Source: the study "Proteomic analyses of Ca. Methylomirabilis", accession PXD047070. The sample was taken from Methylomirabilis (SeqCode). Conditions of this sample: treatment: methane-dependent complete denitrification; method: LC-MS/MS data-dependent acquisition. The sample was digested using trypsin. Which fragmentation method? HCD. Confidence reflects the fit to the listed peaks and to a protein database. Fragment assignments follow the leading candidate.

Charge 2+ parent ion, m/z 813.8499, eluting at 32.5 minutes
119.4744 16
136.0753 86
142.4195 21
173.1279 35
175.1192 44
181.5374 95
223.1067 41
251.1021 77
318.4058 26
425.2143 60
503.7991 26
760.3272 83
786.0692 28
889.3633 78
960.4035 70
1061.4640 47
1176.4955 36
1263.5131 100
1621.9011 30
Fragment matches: [(175.1192, "y1 +R"), (425.2143, "y3 +YS"), (760.3272, "y6 +YGD"), (889.3633, "y7 +E"), (960.4035, "y8 +A"), (1061.4640, "y9 +T"), (1176.4955, "y10 +D"), (1263.5131, "y11 +S"), (251.1021, "b2 +YS"), (223.1067, "a2"), (136.0753, "immonium Y")]
ID: YSISDTAEYGDYSR
Match confidence: near certain
Mods: none
Molecular formula: C70H99N17O28
Calculated monoisotopic mass: 1625.6845 Da
Error: +0.4 ppm
Backbone bonds with an ion: 9 of 13
Measured neutral mass: 1625.685 Da